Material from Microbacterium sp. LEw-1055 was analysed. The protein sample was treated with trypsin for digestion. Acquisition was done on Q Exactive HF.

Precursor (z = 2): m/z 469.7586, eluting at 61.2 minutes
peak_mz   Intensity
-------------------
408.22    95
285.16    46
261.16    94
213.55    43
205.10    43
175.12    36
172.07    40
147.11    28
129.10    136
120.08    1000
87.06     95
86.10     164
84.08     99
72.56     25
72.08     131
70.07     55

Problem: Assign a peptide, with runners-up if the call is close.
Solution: FGNLVFNK
Est. probability: 99%
Alternatives: -

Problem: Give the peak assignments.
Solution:
ion	m/z
Imm-F	120.08
Imm-L/I	86.10
y1-H2O+	129.10
Imm-V	72.08
Imm-K-NH3	84.08
y3+	408.22
Imm-N	87.06
y2+	261.16
int GNL	285.16
b2+	205.10
int GN	172.07
y1+	147.11

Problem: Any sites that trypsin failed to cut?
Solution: Missed sites: 0.

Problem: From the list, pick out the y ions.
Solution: y1, y2 and y3.

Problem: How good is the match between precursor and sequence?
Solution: The deviation from the calculated m/z of 469.7584 is +0.5 ppm.